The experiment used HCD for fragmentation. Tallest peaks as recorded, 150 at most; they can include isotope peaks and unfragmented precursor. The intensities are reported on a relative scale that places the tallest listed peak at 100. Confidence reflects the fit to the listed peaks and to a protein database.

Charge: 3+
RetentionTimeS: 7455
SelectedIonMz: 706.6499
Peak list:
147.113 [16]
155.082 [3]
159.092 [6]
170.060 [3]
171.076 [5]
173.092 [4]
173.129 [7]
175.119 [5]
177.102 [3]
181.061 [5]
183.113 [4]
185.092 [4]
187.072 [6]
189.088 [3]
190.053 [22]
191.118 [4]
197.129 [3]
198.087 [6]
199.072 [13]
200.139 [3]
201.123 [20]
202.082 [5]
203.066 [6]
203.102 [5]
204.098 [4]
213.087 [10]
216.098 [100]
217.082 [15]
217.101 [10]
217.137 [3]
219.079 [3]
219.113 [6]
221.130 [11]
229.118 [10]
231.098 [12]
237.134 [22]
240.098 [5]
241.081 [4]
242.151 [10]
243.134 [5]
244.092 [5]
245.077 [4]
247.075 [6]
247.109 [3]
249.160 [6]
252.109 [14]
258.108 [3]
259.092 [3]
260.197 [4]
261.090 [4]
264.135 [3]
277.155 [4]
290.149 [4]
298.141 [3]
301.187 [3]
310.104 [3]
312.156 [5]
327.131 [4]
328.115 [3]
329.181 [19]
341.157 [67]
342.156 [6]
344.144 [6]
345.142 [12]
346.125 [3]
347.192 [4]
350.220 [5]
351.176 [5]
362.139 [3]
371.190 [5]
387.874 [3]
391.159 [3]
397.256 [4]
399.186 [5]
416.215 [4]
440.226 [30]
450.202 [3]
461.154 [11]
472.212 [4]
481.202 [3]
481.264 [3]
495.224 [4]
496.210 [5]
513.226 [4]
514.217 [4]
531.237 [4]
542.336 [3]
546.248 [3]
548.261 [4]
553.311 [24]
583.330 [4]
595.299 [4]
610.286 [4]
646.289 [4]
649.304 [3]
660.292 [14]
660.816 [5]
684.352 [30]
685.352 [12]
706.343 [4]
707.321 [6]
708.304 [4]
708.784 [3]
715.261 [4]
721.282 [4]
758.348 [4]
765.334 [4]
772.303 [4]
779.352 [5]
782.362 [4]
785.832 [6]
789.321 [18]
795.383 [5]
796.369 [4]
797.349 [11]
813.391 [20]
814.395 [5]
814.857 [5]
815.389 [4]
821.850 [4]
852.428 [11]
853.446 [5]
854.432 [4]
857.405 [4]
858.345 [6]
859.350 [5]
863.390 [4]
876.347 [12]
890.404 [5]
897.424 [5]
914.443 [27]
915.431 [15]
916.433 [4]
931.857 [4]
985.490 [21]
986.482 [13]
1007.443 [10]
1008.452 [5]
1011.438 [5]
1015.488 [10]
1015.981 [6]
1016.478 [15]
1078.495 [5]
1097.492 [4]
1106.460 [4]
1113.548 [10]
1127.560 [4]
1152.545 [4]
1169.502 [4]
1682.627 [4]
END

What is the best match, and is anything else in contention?
TNISDEESEQATEMLVHNA
Certainty: firm

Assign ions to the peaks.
{"204.10": "y2", "341.16": "y3", "440.23": "y4", "553.31": "y5", "277.16": "y5^2", "684.35": "y6", "813.39": "y7", "914.44": "y8", "985.49": "y9", "1113.55": "y10", "216.10": "b2", "329.18": "b3", "416.22": "b4", "531.24": "b5", "660.29": "b6", "789.32": "b7", "876.35": "b8", "187.07": "y2-NH3", "795.38": "y7-H2O", "796.37": "y7-NH3", "897.42": "y8-NH3", "548.26": "y10-H2O^2", "785.83": "y14-NH3^2", "198.09": "b2-H2O", "199.07": "b2-NH3", "312.16": "b3-NH3", "399.19": "b4-NH3", "513.23": "b5-H2O", "514.22": "b5-NH3", "772.30": "b7-NH3", "858.35": "b8-H2O", "301.19": "a3", "155.08": "internal AT-H2O", "173.09": "internal AT", "173.13": "internal IS-CO", "183.11": "internal IS-H2O", "189.09": "internal ES-CO", "201.12": "internal IS", "203.07": "internal SD", "203.10": "internal TE-CO", "213.09": "internal TE-H2O", "217.08": "internal ES", "231.10": "internal TE", "237.13": "internal VH", "240.10": "internal EQ-H2O", "241.08": "internal EE-H2O", "245.08": "internal DE", "252.11": "internal HN", "258.11": "internal EQ", "259.09": "internal EE", "261.09": "internal EM", "327.13": "internal SEQ-H2O", "328.12": "internal EES-H2O", "345.14": "internal SEQ", "346.13": "internal EES", "350.22": "internal LVH", "351.18": "internal VHN", "362.14": "internal TEM", "461.15": "internal SDEE", "217.10": "b2 iso1", "685.35": "y6 iso1", "814.40": "y7 iso1", "859.35": "b8-H2O iso1"}